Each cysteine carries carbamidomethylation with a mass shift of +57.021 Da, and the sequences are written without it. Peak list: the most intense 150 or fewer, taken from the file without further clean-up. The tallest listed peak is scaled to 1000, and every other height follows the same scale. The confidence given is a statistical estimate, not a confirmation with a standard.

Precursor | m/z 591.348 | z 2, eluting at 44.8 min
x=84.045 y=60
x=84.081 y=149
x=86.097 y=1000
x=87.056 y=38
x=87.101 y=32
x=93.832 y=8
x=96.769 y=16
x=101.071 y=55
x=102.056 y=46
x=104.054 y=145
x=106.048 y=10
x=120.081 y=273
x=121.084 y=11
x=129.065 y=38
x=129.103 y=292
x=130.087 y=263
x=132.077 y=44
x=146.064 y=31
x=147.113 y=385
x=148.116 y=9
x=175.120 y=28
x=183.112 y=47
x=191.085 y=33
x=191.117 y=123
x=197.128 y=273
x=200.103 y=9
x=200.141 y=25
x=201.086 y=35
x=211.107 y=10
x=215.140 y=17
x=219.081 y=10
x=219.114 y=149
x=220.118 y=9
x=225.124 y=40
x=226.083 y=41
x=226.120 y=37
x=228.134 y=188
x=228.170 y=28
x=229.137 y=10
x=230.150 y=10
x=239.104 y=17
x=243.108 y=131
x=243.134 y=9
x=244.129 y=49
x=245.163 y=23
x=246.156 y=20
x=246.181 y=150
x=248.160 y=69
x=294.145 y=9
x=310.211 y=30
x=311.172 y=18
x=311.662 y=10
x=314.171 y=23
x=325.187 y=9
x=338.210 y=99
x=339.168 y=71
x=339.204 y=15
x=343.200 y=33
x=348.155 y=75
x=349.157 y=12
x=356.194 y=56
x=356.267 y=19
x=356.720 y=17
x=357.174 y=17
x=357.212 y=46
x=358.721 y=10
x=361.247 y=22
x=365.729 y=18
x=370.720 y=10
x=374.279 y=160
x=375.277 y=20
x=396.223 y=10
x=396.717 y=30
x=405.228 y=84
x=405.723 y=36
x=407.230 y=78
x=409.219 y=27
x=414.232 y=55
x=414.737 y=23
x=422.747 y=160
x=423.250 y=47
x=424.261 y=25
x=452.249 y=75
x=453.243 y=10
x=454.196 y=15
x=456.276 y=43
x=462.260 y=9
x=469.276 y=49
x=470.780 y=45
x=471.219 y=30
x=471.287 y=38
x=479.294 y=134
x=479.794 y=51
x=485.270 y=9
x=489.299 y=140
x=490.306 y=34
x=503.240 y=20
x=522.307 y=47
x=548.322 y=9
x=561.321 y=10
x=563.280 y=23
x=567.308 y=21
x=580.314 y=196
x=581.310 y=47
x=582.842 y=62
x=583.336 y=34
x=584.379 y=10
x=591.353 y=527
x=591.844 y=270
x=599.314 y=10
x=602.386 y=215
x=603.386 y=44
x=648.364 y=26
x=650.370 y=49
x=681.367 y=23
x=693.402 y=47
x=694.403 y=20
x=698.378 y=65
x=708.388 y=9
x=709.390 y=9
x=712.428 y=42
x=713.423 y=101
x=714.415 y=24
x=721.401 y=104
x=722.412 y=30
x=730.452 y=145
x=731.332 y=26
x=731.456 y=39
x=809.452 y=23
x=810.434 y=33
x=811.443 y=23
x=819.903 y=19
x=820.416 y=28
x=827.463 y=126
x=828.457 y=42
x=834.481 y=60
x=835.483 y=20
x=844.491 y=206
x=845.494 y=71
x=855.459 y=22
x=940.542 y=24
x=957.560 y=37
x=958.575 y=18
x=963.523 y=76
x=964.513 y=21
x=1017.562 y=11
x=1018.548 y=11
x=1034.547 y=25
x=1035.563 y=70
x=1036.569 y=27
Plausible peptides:
* (pyro)-QILNQIDKVK, very strong
Modifications: cyclisation to pyroglutamate on the N-terminus
Chemical formula: C53H92N14O16
Calculated mass: 1180.6816 Da
Intensity explained: 67%
Cleavages seen: 8 of 9
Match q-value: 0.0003
From protein: Alpha-2-HS-glycoprotein (Ahsg, P24090)
Location: 58-67
Measured neutral mass: 1180.681 Da
Fragment annotation: 84.045 a1; 84.081 immonium K-NH3; 86.097 immonium L/I; 87.056 immonium N; 87.101 immonium L/I+i; 101.071 immonium Q; 129.103 y1-H2O; 130.087 y1-NH3; 147.113 y1; 148.116 y1+i; 197.128 a2; 200.141 int(LN-CO); 225.124 b2; 228.134 int(LN); 228.170 y2-H2O; 229.137 int(LN)+i; 243.108 int(NQ); 244.129 int(DK); 246.181 y2; 310.211 a3; 338.210 b3; 343.200 int(DKV); 356.194 int(LNQ); 356.267 y3-H2O; 356.720 y6-H2O²⁺; 357.212 y6-NH3²⁺; 365.729 y6²⁺; 374.279 y3; 414.232 y7-NH3²⁺; 414.737 y7-NH3²⁺+i; 422.747 y7²⁺; 423.250 y7²⁺+i; 452.249 b4; 469.276 int(ILNQ); 470.780 y8-NH3²⁺; 471.219 int(NQID); 479.294 y8²⁺; 479.794 y8²⁺+i; 485.270 int(QIDK); 489.299 y4; 490.306 y4+i; 563.280 b5-NH3; 580.314 b5; 582.842 p-NH3²⁺; 584.379 y5-H2O; 591.353 p²⁺; 602.386 y5; 603.386 y5+i; 693.402 b6; 694.403 b6+i; 712.428 y6-H2O; 713.423 y6-NH3; 730.452 y6; 731.456 y6+i; 827.463 y7-NH3; 844.491 y7; 845.494 y7+i; 940.542 y8-NH3; 957.560 y8; 1017.562 b9-H2O; 1018.548 b9-NH3; 1035.563 b9; 1036.569 b9+i

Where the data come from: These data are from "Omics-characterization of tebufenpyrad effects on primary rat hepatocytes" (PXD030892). Source species: Rattus norvegicus. Sample conditions: treatment: vehicle (DMSO); dose: 0 µM (1% DMSO); time: 24 h. Proteolytic enzyme: trypsin. Instrument = Q Exactive.